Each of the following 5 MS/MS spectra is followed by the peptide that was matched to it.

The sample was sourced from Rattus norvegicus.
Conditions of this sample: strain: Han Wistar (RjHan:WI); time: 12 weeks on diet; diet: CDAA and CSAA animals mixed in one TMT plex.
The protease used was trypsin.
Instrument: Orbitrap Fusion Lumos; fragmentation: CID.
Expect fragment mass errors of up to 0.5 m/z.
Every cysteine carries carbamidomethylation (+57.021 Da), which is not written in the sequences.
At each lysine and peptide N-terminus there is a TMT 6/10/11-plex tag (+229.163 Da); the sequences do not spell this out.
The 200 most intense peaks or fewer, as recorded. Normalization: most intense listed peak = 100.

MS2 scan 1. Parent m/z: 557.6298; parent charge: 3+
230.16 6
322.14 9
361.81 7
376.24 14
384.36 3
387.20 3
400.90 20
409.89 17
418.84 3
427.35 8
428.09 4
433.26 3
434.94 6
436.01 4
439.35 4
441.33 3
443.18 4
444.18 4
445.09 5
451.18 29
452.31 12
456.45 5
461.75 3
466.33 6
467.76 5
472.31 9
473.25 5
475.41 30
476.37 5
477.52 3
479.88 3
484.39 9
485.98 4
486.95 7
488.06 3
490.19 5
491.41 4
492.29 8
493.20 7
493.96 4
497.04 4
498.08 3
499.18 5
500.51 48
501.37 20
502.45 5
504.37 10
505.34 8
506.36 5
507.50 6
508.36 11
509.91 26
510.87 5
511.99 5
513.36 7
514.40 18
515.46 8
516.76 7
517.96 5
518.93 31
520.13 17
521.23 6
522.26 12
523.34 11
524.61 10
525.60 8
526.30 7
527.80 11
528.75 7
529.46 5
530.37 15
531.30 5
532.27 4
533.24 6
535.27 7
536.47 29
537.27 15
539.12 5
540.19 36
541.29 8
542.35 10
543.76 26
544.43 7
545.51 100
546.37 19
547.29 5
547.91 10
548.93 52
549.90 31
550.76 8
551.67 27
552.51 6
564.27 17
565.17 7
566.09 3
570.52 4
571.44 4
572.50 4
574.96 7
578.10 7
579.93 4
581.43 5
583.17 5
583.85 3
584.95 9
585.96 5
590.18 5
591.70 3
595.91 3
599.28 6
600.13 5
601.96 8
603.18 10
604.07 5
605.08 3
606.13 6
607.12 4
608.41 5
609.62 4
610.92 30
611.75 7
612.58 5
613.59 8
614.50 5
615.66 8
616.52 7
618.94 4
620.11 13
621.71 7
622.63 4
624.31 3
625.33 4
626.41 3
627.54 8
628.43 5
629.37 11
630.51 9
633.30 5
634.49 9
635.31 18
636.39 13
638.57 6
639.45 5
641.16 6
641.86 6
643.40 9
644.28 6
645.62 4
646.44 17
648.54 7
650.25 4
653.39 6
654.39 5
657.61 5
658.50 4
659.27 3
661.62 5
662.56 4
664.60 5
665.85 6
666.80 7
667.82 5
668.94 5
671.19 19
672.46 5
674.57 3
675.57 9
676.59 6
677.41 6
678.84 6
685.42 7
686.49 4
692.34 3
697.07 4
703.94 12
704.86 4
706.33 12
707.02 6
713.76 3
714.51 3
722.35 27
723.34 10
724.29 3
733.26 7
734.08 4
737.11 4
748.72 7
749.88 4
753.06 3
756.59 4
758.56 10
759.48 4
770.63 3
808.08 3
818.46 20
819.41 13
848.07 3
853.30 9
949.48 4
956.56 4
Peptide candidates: {"ALVGTFMSALEM(ox)R": "confident, 99%"}
Modified residues: oxidation on M12
Formula: C70[13C]4H124N17[15N]O21S2
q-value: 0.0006
Observed mass: 1669.868 Da
Order taken from the database: A1-L2, G4-T5, M12-R13
Fragment ions: 322.14 = y2; 451.18 = y3; 564.27 = y4; 635.31 = y5; 722.35 = y6; 853.30 = y7; 427.35 = y7^2+; 500.51 = y8^2+; 629.37 = y11^2+; 513.36 = b3; 818.46 = b6; 409.89 = b6^2+; 949.48 = b7; 475.41 = b7^2+; 518.93 = b8^2+; 610.92 = b10^2+; 675.57 = b11^2+; 400.90 = b6-18^2+; 509.91 = b8-18^2+; 545.51 = b9-18^2+; 643.40 = a5; 542.35 = a4 or y9-18^2+; 452.31 = y3 isotope; 565.17 = y4 isotope; 723.34 = y6 isotope; 819.41 = b6 isotope

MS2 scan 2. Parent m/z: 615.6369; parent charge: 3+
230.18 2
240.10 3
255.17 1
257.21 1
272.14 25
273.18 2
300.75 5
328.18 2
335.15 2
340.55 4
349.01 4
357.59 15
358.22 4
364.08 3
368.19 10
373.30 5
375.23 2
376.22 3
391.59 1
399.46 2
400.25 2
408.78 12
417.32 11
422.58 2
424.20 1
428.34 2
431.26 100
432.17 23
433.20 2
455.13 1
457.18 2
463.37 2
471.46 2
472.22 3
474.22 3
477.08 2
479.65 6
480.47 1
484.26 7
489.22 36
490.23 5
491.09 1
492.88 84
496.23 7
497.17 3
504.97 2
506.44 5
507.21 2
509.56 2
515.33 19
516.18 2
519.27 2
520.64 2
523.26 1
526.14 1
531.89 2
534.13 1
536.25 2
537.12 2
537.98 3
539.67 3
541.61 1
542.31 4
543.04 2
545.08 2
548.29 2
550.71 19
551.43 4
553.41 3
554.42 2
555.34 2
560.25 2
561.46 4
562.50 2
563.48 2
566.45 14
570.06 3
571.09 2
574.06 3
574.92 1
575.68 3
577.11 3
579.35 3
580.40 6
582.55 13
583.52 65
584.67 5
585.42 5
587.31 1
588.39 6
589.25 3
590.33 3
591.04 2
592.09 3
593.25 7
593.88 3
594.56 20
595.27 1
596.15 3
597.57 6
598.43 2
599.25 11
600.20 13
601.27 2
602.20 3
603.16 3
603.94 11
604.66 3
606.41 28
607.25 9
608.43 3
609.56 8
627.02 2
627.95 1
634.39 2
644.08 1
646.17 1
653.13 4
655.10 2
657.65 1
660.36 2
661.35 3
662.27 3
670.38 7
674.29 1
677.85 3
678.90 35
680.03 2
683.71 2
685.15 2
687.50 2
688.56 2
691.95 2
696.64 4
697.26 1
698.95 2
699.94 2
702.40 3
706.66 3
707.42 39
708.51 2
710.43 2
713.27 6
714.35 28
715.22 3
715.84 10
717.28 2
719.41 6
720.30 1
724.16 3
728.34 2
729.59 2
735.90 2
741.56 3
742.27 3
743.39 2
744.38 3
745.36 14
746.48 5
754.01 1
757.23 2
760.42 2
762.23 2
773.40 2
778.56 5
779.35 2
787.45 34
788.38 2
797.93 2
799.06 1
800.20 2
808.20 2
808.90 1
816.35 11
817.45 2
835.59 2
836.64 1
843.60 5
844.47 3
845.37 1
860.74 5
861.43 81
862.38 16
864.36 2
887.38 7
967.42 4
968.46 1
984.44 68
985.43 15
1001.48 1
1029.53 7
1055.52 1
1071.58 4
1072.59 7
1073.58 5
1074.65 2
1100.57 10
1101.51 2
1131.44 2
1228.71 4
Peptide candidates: {"QNQNFPAAQQGCPR": "confident, 99%"}
Modified residues: only the fixed ones
Formula: C74[13C]4H122N25[15N]O24S
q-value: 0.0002
Observed mass: 1843.889 Da
Order taken from the database: N2-N4, P13-R14
Fragment ions: 272.14 = y2; 432.17 = y3; 489.22 = y4; 745.36 = y6; 816.35 = y7; 408.78 = y7^2+; 887.38 = y8; 984.44 = y9; 492.88 = y9^2+; 1131.44 = y10; 566.45 = y10^2+; 358.22 = b1; 714.35 = b4; 861.43 = b5; 431.26 = b5^2+; 1029.53 = b7; 515.33 = b7^2+; 1100.57 = b8; 550.71 = b8^2+; 678.90 = b10^2+; 707.42 = b11^2+; 787.45 = b12^2+; 599.25 = y5-18; 600.20 = y5-17 or b3; 609.56 = prec-18^3+; 433.20 = y3 isotope; 490.23 = y4 isotope; 715.22 = b4 isotope; 746.48 = y6 isotope; 817.45 = y7 isotope; 862.38 = b5 isotope; 985.43 = y9 isotope; 1101.51 = b8 isotope

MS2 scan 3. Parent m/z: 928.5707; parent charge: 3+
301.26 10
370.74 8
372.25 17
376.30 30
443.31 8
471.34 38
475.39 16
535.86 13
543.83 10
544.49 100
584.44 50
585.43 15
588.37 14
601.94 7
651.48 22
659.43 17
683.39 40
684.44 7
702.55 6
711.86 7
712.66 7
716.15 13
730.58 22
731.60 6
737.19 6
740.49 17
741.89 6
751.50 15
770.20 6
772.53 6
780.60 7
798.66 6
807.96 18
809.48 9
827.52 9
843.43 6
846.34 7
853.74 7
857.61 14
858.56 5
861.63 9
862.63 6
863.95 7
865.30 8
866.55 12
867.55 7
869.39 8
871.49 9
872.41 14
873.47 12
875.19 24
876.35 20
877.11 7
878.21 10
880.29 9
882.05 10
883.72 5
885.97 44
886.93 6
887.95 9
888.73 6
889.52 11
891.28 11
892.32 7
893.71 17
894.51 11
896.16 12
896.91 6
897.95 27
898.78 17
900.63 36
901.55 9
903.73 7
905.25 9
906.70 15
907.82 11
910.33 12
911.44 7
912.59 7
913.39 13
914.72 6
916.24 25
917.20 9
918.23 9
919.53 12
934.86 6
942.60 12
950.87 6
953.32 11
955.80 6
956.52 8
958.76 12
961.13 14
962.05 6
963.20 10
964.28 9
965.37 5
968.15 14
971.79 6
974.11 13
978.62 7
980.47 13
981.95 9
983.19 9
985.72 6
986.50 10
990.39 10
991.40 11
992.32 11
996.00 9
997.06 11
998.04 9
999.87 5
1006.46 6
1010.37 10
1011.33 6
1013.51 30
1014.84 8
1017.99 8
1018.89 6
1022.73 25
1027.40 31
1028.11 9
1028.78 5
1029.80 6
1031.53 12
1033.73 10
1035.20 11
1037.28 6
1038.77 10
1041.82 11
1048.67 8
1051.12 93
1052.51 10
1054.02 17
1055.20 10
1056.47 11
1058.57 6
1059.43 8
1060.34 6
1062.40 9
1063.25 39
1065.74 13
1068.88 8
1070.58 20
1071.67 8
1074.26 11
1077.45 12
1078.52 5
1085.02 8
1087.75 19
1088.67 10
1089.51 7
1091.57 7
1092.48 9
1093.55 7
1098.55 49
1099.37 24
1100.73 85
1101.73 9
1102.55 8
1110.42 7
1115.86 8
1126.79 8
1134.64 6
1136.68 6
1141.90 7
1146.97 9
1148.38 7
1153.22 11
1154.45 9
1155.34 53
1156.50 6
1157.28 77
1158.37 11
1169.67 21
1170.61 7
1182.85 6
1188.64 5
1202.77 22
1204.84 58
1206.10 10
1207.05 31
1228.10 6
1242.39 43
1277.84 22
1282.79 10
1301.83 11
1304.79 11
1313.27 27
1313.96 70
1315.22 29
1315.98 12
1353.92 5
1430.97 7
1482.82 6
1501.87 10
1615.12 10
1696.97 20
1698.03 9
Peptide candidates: {"AAVIVGCIGVIAEVDKAALVK": "confident, 99%"}
Modified residues: only the fixed ones
Formula: C118[13C]12H226N27[15N]3O33S
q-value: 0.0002
Observed mass: 2782.690 Da
Order taken from the database: none
Fragment ions: 376.30 = y1; 475.39 = y2; 588.37 = y3; 659.43 = y4; 730.58 = y5; 1087.75 = y6; 544.49 = y6^2+; 1202.77 = y7; 1301.83 = y8; 1430.97 = y9; 1501.87 = y10; 751.50 = y10^2+; 1615.12 = y11; 807.96 = y11^2+; 857.61 = y12^2+; 885.97 = y13^2+; 942.60 = y14^2+; 1022.73 = y15^2+; 1051.12 = y16^2+; 1100.73 = y17^2+; 1157.28 = y18^2+; 1207.05 = y19^2+; 1242.39 = y20^2+; 301.26 = b1; 372.25 = b2; 471.34 = b3; 584.44 = b4; 683.39 = b5; 740.49 = b6; 900.63 = b7; 1013.51 = b8; 1070.58 = b9; 1169.67 = b10; 1282.79 = b11; 1353.92 = b12; 1482.82 = b13; 1696.97 = b15; 1027.40 = b16^2+; 1063.25 = b17^2+; 1098.55 = b18^2+; 1155.34 = b19^2+; 1204.84 = b20^2+; 443.31 = a3; 684.44 = b5 isotope; 731.60 = y5 isotope; 901.55 = b7 isotope; 1071.67 = b9 isotope; 1088.67 = y6 isotope; 1170.61 = b10 isotope; 1698.03 = b15 isotope

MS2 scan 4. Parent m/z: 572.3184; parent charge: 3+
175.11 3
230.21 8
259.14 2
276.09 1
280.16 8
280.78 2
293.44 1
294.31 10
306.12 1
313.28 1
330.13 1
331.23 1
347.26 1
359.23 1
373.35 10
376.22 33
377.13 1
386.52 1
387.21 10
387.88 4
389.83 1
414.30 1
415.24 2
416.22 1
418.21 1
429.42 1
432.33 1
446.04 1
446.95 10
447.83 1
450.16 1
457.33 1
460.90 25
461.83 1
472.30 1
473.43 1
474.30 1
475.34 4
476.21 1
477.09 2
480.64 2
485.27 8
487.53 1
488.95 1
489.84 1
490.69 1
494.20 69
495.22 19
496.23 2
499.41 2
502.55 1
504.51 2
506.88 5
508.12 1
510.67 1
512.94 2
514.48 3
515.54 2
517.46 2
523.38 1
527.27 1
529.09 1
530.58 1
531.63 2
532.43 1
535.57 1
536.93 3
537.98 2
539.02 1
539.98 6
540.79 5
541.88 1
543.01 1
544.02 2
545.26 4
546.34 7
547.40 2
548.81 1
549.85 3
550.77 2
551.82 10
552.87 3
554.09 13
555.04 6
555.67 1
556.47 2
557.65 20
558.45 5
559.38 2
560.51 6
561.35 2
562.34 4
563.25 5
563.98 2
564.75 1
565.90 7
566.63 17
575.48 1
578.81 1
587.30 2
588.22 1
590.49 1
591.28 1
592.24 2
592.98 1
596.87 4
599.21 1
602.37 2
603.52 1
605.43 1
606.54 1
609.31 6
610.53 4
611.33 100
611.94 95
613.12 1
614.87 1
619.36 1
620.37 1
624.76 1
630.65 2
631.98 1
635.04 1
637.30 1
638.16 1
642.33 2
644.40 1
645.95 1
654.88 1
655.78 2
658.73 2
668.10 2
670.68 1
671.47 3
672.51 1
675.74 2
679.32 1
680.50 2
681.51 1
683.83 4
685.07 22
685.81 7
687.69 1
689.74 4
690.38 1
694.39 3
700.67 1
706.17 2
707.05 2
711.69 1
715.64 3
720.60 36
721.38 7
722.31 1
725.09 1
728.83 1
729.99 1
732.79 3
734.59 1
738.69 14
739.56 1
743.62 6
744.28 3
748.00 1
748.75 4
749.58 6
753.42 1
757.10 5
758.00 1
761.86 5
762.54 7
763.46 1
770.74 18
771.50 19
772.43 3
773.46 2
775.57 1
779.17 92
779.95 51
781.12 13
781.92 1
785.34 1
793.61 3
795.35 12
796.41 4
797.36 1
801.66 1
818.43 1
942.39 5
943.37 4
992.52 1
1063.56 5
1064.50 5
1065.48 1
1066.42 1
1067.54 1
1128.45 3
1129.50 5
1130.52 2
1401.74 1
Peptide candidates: {"KWFWDFATR": "confident, 99%"}
Modified residues: only the fixed ones
Formula: C79[13C]8H121N17[15N]2O17
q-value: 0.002
Observed mass: 1713.933 Da
Order taken from the database: none
Fragment ions: 175.11 = y1; 494.20 = y4; 609.31 = y5; 795.35 = y6; 942.39 = y7; 1128.45 = y8; 587.30 = b1; 294.31 = b1^2+; 387.21 = b2^2+; 460.90 = b3^2+; 554.09 = b4^2+; 611.33 = b5^2+; 685.07 = b6^2+; 720.60 = b7^2+; 770.74 = b8^2+; 566.63 = prec-18^3+; 495.22 = y4 isotope; 588.22 = b1 isotope; 796.41 = y6 isotope

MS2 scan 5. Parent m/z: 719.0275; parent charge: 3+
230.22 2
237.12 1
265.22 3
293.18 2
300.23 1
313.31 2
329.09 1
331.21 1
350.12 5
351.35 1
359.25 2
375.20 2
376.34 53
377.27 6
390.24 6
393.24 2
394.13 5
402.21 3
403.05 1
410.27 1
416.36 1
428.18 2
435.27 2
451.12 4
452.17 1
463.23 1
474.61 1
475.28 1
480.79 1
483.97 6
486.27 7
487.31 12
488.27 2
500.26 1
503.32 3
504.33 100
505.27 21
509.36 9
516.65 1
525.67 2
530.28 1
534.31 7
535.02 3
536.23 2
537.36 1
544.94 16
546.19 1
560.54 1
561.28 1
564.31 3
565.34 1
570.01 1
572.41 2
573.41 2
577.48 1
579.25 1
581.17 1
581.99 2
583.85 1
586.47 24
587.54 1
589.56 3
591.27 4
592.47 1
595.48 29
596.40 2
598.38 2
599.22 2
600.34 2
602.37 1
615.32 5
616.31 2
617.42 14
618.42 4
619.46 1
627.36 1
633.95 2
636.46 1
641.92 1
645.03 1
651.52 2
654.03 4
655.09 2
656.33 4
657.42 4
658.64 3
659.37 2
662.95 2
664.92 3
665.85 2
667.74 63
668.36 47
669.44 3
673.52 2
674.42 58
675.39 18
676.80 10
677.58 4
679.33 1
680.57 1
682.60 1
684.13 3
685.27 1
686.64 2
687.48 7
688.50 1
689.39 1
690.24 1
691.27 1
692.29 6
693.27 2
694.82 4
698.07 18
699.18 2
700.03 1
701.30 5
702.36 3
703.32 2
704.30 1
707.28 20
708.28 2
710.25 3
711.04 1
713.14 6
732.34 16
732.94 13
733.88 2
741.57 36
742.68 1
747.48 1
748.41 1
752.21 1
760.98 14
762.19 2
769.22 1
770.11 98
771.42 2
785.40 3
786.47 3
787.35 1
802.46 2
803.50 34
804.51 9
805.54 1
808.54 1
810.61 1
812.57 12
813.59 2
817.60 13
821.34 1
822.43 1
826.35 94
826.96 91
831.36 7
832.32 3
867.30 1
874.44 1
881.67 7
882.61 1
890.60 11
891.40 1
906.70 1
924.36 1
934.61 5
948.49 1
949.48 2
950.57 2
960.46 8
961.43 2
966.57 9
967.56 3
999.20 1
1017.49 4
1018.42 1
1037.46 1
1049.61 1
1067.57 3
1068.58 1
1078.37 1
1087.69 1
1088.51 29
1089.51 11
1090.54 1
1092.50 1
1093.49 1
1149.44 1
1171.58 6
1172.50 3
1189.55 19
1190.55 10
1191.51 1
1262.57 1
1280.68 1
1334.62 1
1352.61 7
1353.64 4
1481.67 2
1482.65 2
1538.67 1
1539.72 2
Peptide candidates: {"CPQSEEGATYEGIQK": "confident, 99%"}
Modified residues: only the fixed ones
Formula: C86[13C]8H149N21[15N]2O32S
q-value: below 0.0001
Observed mass: 2154.061 Da
Order taken from the database: S4-E5
Fragment ions: 376.34 = y1; 504.33 = y2; 617.42 = y3; 674.42 = y4; 803.50 = y5; 402.21 = y5^2+; 966.57 = y6; 1067.57 = y7; 534.31 = y7^2+; 662.95 = y10^2+; 390.24 = b1; 487.31 = b2; 615.32 = b3; 831.36 = b5; 960.46 = b6; 1017.49 = b7; 509.36 = b7^2+; 1088.51 = b8; 544.94 = b8^2+; 1189.55 = b9; 595.48 = b9^2+; 1352.61 = b10; 676.80 = b10^2+; 741.57 = b11^2+; 770.11 = b12^2+; 826.35 = b13^2+; 890.60 = b14^2+; 657.42 = y4-17; 1171.58 = b9-18; 586.47 = b9-18^2+; 667.74 = b10-18^2+; 732.34 = b11-18^2+; 760.98 = b12-18^2+; 817.60 = b13-18^2+; 377.27 = y1 isotope; 488.27 = b2 isotope; 505.27 = y2 isotope; 616.31 = b3 isotope; 618.42 = y3 isotope; 675.39 = y4 isotope; 804.51 = y5 isotope; 832.32 = b5 isotope; 961.43 = b6 isotope; 967.56 = y6 isotope; 1018.42 = b7 isotope; 1068.58 = y7 isotope; 1089.51 = b8 isotope; 1190.55 = b9 isotope; 1353.64 = b10 isotope